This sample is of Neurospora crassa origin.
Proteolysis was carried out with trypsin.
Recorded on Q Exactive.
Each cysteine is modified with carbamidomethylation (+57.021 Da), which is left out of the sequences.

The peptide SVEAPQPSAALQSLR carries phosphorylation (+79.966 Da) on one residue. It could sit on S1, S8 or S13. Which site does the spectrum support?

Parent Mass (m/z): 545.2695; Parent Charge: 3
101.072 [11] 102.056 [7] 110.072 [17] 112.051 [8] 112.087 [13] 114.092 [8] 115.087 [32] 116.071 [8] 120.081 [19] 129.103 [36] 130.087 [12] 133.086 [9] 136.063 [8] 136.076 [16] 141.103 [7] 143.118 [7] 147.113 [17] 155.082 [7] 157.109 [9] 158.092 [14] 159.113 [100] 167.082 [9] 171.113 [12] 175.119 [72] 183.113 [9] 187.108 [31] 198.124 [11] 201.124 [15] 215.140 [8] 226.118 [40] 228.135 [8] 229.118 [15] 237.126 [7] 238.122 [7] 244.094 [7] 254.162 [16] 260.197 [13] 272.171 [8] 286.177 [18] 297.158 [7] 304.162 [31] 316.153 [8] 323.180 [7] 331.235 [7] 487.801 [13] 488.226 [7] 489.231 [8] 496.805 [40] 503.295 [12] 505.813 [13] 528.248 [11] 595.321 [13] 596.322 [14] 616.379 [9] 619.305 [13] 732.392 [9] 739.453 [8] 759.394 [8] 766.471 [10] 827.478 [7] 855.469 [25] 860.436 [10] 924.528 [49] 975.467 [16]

Agreement with y4+ at 503.295 and y5+ at 616.379 is found for S8 but not for S13. The assignment to S8 agrees with b2+ at 187.108 and b3+ at 316.153, while the assignment to S1 does not. The site is S8, that is, SVEAPQPS(ph)AALQSLR.

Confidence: 99%
Fragment matches: [(159.113, "a2+"), (175.119, "y1+"), (924.528, "y9-H3PO4+"), (187.108, "b2+"), (158.092, "y1-NH3+"), (112.087, "imm. R-NH3"), (503.295, "y4+"), (101.072, "imm. Q"), (616.379, "y5+"), (157.109, "y1-H2O+"), (316.153, "b3+"), (827.478, "y8-H3PO4+"), (102.056, "imm. E"), (297.158, "int APQ")]